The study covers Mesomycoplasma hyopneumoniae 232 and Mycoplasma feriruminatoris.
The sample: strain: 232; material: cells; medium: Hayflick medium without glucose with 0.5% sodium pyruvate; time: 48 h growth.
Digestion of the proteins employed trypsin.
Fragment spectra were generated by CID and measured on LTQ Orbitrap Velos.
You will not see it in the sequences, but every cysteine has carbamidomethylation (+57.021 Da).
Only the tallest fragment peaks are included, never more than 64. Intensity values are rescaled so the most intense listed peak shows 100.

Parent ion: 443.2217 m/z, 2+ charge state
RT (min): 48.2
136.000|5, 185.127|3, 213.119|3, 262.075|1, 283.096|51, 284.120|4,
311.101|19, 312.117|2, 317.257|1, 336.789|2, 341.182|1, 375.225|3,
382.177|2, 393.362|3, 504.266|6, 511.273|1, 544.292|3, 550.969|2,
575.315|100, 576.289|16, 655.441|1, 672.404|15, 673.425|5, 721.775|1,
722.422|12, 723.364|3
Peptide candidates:
* YFAEIDK | 0.98
Molecular formula: C42H60N8O13
Theoretical neutral mass: 884.4280 Da
Error: +1.0 ppm
Cleavages seen: 3 of 6
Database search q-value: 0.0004
Taxon: Mesomycoplasma hyopneumoniae
Labelled peaks:
375.225 y3
382.177 b3
504.266 y4
575.315 y5